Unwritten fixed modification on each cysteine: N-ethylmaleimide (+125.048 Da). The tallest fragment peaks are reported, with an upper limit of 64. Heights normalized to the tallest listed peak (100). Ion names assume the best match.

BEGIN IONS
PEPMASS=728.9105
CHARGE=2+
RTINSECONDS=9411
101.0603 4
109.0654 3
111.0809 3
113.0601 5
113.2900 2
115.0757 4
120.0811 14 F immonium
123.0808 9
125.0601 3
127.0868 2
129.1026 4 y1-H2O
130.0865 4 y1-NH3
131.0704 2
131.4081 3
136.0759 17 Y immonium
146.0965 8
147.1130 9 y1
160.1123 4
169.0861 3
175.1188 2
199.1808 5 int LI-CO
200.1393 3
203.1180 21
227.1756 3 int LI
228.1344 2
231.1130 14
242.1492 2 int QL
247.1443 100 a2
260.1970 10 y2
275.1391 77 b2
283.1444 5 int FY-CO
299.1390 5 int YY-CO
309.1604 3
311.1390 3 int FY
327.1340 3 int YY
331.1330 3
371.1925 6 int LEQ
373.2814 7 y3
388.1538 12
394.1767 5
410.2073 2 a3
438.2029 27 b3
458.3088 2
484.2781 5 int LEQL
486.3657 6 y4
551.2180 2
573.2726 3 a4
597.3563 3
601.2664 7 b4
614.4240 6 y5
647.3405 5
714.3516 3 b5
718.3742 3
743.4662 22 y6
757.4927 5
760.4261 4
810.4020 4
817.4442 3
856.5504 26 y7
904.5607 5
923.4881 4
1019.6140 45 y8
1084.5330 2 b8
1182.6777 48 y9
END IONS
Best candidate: [Delta:H(2)C(2)]-TFYYLEQLILK, 70% / something unlisted, 30%
Precursor neutral mass: 1455.806 Da

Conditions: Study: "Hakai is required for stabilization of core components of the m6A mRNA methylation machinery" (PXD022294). The sample analysed here came from Drosophila melanogaster. Experimental condition: strain: S2R+; material: cells; silac mix: Hakai knockdown (heavy) vs lacZ control knockdown (light), forward. The digest was prepared with trypsin. Acquisition details: instrument Q Exactive Plus, fragmentation HCD.